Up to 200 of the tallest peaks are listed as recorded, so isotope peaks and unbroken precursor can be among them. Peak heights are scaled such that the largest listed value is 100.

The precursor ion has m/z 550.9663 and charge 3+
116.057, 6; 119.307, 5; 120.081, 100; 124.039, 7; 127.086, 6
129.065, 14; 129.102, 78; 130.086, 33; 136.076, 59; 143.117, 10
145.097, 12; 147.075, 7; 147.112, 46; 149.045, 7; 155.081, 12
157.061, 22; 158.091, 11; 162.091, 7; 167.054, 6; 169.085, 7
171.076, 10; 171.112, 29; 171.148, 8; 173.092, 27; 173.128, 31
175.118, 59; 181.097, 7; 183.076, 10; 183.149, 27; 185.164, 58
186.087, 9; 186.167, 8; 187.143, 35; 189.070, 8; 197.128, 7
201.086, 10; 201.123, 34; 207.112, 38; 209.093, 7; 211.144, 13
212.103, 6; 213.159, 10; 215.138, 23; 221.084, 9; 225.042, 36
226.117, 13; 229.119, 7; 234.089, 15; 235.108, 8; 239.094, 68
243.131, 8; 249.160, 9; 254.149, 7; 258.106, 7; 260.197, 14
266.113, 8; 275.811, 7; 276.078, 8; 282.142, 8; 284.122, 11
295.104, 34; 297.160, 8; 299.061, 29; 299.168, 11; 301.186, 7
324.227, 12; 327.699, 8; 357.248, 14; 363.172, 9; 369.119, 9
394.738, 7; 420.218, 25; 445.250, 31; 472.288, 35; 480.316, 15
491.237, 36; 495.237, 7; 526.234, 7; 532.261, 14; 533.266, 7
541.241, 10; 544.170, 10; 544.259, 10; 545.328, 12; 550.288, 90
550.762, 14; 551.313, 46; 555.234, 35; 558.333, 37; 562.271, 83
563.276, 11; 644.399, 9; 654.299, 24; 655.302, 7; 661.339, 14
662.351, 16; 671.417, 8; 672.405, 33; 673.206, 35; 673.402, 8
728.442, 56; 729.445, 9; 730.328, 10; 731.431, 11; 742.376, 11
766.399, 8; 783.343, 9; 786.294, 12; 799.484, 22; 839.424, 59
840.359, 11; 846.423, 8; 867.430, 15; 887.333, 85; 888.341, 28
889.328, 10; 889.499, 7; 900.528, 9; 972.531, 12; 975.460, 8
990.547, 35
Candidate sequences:
* HGPAQAVTGTSVTSPIK (confidence 99%)
PTMs: none
Precursor mass error: +2.0 ppm
Share of listed intensity explained: 19%
Cleavages seen: 11 of 16
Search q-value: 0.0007
Protein: Cyclin-T2 (Ccnt2, Q7TQK0)
Residues: 464-480
Protein's organism: Mus musculus
Residues whose order the peaks leave open: H1-A4, G9-T10, T13-S14
Matched peaks: 129.102 y1-H2O, 130.086 y1-NH3, 147.112 y1, 260.197 y2, 357.248 y3, 363.172 b4, 445.250 y9(2+), 491.237 b5, 495.237 b11-H2O(2+), 544.259 b6-H2O, 545.328 y5, 562.271 b6, 563.276 b6 M+1, 644.399 y6, 661.339 b7, 731.431 y7, 889.499 y9, 972.531 y10-H2O, 990.547 y10

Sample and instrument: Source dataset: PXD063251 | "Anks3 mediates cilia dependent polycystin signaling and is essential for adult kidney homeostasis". Sample species: Mus musculus. Conditions of this sample: strain: Pkd1 flox/flox; Pax8rtTA; TetOCre; material: primary kidney cell culture; extract: anti-Anks3 immunoprecipitate, 75 kDa gel band. The peptides result from digestion with trypsin. The data come from Q Exactive Plus.